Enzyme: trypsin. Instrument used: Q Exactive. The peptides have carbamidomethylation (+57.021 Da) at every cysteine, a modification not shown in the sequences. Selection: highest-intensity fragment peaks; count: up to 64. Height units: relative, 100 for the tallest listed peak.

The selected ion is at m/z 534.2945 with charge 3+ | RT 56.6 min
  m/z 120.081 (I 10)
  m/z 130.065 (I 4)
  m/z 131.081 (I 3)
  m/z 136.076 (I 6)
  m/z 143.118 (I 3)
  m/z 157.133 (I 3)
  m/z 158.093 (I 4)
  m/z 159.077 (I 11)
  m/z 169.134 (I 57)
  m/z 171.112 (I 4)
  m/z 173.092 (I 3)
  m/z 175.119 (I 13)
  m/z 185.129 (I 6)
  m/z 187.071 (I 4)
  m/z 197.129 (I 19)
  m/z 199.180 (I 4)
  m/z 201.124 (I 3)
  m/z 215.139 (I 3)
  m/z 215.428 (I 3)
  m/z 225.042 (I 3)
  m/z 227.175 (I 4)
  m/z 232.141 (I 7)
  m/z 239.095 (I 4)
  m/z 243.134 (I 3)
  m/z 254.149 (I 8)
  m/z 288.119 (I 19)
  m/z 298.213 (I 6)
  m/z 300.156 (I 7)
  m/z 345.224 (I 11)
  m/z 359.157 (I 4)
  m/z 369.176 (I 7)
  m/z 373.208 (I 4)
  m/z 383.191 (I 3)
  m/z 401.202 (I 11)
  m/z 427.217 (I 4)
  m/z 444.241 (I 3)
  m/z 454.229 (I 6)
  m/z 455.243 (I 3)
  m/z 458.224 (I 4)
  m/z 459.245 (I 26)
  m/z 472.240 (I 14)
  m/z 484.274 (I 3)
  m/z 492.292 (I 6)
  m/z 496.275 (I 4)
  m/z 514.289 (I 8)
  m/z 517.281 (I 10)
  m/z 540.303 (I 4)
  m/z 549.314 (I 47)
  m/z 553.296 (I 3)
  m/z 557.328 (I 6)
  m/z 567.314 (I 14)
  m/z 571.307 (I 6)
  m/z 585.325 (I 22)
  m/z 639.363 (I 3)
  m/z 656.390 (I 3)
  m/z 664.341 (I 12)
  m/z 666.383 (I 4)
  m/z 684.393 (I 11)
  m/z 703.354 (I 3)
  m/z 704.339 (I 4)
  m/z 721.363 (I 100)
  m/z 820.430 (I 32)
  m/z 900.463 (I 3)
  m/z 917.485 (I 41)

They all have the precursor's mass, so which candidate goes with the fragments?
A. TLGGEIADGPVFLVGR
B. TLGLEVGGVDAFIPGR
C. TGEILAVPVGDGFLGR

C, sequence TGEILAVPVGDGFLGR. Tally of matched b and y ions: 5 for A, 4 for B and 16 for C.

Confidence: 0.99
Fragment assignments: 175.119 is y1 | 232.141 is y2 | 345.224 is y3 | 492.292 is y4 | 549.314 is y5 | 664.341 is y6 | 721.363 is y7 | 820.430 is y8 | 917.485 is y9 | 459.245 is y9²⁺ | 159.077 is b2 | 288.119 is b3 | 401.202 is b4 | 514.289 is b5 | 585.325 is b6 | 684.393 is b7 | 158.093 is y1-NH3 | 703.354 is y7-H2O | 704.339 is y7-NH3 | 900.463 is y9-NH3 | 383.191 is b4-H2O | 496.275 is b5-H2O | 567.314 is b6-H2O | 666.383 is b7-H2O | 131.081 is a2 | 373.208 is a4 | 557.328 is a6 | 143.118 is int. AV-CO | 157.133 is int. LA-CO | 169.134 is int. VP-CO | 171.112 is int. AV | 185.129 is int. LA | 187.071 is int. GE | 197.129 is int. VP | 199.180 is int. IL-CO | 215.139 is int. EI-CO | 227.175 is int. IL | 243.134 is int. EI | 254.149 is int. PVG | 298.213 is int. ILA | 300.156 is int. GEI | 369.176 is int. PVGD | 120.081 is Imm-F